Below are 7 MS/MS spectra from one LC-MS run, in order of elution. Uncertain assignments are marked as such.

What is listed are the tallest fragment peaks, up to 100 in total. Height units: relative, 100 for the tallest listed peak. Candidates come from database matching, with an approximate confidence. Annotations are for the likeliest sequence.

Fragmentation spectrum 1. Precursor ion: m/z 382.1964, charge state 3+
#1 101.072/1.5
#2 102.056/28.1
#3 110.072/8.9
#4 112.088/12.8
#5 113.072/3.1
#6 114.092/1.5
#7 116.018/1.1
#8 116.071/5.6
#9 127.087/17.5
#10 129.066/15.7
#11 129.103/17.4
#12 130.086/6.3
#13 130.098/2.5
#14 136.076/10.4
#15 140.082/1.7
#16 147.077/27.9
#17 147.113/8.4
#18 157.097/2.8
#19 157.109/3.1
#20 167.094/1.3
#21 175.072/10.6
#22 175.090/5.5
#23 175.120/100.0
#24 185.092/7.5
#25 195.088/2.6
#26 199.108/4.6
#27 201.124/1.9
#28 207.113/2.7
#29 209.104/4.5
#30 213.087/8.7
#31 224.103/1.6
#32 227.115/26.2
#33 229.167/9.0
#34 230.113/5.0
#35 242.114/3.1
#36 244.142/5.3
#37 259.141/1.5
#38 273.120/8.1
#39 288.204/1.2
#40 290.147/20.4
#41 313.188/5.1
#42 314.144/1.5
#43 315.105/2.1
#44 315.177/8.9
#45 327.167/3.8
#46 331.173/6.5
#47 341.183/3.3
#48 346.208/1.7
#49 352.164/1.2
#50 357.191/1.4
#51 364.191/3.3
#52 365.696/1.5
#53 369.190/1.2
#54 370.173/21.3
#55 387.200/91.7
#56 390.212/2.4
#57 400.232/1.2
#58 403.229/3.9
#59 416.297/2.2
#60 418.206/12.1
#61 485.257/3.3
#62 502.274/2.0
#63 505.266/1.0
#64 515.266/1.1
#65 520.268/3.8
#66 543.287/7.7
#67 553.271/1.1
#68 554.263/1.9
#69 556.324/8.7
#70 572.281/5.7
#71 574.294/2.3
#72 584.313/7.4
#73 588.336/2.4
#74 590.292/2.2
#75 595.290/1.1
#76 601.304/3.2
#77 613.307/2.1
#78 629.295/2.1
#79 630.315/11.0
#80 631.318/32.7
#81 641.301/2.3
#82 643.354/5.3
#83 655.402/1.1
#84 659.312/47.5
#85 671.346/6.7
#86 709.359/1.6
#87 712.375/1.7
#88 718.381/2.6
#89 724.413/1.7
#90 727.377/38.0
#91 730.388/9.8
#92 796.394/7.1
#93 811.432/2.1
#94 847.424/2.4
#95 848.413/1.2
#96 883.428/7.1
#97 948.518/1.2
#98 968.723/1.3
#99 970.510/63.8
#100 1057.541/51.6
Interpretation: unassigned

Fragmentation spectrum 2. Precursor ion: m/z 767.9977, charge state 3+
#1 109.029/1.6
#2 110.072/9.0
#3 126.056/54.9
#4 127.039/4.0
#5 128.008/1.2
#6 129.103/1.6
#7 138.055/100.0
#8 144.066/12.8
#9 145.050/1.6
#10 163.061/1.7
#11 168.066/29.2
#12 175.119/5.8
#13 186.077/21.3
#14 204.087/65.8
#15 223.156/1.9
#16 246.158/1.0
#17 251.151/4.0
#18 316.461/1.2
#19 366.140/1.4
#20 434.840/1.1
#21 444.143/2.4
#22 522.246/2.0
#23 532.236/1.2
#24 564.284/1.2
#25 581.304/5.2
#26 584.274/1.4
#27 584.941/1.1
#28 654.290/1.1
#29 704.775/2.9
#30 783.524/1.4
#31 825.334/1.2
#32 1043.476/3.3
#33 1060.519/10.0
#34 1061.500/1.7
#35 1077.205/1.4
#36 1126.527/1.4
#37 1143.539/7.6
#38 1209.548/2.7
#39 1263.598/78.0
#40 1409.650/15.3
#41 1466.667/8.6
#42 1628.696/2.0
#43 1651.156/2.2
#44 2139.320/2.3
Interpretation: no confident match

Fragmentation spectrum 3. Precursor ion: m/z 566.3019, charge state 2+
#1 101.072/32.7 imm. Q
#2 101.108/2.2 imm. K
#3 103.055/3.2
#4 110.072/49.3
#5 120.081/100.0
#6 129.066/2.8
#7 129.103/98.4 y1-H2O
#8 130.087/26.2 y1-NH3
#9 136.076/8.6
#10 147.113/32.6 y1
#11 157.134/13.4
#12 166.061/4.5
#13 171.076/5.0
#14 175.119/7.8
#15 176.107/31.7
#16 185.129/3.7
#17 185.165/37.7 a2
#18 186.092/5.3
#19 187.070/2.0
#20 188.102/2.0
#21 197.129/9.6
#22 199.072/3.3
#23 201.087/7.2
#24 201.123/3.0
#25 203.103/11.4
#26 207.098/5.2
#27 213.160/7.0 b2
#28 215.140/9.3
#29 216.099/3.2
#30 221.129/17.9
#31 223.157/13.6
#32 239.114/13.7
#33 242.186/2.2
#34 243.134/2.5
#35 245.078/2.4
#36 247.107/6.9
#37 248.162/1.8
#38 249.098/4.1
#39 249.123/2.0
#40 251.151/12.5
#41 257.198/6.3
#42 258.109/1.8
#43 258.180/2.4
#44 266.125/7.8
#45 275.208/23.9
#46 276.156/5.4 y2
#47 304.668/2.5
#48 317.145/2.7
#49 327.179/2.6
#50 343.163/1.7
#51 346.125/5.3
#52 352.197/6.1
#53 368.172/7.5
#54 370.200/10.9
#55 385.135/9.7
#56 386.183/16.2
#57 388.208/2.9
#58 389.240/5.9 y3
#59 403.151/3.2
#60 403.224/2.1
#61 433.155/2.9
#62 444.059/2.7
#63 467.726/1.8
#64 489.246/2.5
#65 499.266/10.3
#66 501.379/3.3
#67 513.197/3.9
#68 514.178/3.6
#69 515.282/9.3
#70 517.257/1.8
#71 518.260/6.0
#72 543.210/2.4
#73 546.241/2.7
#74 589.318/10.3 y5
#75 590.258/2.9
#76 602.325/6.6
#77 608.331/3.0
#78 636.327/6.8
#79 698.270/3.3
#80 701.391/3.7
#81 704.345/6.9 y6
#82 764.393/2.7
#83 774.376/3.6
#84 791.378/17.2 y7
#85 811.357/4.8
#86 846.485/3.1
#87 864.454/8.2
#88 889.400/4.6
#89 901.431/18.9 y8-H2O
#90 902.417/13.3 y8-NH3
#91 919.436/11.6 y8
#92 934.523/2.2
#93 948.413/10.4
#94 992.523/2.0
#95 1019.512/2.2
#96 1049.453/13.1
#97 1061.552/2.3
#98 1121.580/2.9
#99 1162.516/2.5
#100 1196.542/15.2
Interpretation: LVQSDAELEK
Reliability: highly likely, 95%
Could also be: nothing close
Modifications: none
Apparently also in the isolation window: FTHIHQSTEDLIKK/3 at m/z 566.31, with 249.123 is b2 | 275.208 is y2 | 386.183 is b3 | 499.266 is b4 | 501.379 is y4 | 636.327 is b5

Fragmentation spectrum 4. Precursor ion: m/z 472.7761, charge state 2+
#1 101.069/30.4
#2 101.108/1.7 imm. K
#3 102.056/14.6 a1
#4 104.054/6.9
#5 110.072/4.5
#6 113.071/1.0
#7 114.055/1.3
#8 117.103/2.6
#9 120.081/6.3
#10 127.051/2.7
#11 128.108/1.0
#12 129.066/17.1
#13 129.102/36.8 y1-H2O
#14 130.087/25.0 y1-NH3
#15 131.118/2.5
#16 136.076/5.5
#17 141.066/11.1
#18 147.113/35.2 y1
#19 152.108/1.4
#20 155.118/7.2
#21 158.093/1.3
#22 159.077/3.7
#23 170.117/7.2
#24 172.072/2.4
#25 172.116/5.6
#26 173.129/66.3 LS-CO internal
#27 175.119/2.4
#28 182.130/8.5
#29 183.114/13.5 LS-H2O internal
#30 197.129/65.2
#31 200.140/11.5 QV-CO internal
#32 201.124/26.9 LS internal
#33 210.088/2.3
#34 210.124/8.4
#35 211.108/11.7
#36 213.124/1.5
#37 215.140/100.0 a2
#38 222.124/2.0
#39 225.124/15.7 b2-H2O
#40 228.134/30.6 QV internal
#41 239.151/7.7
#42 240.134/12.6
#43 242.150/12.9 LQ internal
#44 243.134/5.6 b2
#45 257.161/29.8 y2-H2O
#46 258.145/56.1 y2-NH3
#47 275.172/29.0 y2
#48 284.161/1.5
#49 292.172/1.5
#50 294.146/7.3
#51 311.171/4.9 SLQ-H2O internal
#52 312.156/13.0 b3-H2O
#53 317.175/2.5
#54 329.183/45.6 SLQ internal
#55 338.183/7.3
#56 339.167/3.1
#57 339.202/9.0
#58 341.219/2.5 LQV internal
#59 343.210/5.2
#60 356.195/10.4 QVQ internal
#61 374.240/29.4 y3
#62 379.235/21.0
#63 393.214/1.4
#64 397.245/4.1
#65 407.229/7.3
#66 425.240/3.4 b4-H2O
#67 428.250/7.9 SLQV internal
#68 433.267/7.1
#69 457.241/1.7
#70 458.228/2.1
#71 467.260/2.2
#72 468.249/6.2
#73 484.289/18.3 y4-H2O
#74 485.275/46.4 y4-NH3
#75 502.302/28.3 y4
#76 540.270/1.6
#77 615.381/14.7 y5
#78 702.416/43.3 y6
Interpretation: ELSLQVQK
Reliability: almost certain, 98%
Could also be: nothing close
Modifications: none

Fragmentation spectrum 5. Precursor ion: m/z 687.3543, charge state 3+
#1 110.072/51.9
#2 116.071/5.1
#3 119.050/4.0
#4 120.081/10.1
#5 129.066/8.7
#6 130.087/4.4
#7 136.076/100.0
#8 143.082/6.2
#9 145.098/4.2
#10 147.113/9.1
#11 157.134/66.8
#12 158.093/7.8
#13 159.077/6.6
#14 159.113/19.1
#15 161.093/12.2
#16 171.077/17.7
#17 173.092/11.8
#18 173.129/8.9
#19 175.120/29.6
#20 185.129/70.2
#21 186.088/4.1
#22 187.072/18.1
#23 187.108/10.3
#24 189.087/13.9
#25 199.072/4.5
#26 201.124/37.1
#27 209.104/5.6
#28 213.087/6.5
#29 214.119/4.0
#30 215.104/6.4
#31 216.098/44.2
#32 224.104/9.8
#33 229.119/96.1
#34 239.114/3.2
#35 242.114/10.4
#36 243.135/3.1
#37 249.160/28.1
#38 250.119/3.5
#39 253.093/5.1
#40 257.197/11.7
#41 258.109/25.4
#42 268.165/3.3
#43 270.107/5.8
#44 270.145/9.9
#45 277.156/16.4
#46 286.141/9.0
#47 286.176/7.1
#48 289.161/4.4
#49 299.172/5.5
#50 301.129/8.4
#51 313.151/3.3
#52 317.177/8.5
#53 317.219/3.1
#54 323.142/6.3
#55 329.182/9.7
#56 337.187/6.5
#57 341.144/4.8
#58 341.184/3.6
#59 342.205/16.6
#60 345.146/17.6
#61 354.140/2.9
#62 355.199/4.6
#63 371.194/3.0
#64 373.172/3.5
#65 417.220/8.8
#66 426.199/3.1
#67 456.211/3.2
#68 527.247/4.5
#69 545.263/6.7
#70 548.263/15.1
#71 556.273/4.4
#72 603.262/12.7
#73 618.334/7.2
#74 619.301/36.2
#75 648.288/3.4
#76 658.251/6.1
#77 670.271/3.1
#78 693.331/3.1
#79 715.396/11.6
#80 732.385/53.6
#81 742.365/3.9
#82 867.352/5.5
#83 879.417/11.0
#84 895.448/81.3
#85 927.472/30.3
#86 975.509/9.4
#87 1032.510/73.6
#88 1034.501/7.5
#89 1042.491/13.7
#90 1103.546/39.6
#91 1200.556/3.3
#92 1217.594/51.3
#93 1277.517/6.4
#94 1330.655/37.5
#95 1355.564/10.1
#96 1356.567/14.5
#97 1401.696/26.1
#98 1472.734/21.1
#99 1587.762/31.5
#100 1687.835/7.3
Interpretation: no peptide assigned
A peptide near this m/z would explain some peaks: IATSVDAALNAHYLAMQNR/3 at m/z 687.02, with 175.120 is y1 | 185.129 is b2 | 286.176 is b3 | 289.161 is y2 | 417.220 is y3 | 548.263 is y4 | 619.301 is y5 | 732.385 is y6 | 895.448 is y7 | 1032.510 is y8 | 1103.546 is y9 | 1472.734 is y13 | 1587.762 is y14

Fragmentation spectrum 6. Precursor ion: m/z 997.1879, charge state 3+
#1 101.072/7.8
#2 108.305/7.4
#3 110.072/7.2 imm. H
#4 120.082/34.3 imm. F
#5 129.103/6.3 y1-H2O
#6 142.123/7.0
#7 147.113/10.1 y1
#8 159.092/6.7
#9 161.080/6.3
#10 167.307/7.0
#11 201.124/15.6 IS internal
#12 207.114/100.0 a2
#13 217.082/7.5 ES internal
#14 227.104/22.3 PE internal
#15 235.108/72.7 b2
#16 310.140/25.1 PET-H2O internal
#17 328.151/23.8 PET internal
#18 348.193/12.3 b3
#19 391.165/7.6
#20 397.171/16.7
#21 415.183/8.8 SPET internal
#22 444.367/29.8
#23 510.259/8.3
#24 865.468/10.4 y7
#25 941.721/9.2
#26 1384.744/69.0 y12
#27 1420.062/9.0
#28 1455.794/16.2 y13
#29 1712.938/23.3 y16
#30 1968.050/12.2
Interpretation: SFISSVESPETISGIAPALHTFLEESLK
Reliability: highly likely, 90%
Could also be: nothing close
Modifications: none

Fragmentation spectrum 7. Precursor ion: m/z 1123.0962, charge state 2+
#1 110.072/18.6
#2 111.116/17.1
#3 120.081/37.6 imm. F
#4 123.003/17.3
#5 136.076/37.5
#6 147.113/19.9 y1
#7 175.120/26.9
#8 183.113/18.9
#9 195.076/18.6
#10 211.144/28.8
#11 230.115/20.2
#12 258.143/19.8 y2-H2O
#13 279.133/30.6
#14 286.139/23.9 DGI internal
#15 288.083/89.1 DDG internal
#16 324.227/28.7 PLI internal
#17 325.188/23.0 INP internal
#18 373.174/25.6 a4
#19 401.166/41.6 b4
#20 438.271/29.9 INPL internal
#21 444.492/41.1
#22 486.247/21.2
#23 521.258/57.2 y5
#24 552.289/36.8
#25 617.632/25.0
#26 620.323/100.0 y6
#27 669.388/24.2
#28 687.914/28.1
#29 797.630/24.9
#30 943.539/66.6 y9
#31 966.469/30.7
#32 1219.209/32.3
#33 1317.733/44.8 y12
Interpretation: IDDGIEWVFINPLIVGTSEK
Reliability: highly likely, 90%
Could also be: nothing close
Modifications: none

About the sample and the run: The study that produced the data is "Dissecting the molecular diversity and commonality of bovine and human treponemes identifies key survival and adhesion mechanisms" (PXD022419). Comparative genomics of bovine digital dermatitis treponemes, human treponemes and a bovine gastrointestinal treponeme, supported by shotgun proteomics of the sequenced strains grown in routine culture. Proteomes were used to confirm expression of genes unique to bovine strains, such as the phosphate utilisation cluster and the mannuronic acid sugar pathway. The enzyme used for digestion was trypsin. Mass spectrometer used: Q Exactive.